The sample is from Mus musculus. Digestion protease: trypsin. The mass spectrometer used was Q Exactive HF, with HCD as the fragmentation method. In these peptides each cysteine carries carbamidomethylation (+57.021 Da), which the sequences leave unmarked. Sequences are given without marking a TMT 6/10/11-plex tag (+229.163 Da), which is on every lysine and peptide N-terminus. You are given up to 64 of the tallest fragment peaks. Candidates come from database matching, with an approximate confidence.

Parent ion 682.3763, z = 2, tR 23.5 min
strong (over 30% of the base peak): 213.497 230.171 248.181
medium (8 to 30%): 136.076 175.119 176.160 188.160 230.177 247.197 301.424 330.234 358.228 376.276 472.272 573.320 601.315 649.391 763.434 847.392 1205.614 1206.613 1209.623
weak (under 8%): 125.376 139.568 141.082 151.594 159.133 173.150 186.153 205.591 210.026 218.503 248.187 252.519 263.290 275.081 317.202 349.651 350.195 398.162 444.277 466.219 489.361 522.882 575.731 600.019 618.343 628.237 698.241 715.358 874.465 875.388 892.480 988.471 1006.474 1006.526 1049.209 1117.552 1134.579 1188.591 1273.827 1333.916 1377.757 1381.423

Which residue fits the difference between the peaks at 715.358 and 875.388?
A difference of 160.030 is observed; it matches cysteine (C) with carbamidomethylation, residue mass 160.031.

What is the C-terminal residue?
Lysine (K)

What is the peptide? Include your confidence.
QNENCLK (firm)

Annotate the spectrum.
whole tag 230.171
a1 330.234
b1 358.228
y1 376.276
a2 444.277
b2 472.272
y2 489.361
a3 573.320
b3 601.315
y3 649.391
b4 715.358
y4 763.434
a5 847.392
y5-H2O 874.465
b5 875.388
y5 892.480
b6 988.471
y6 1006.526

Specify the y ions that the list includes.
y1, y2, y3, y4, y5 and y6.

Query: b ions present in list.
b1, b2, b3, b4, b5 and b6.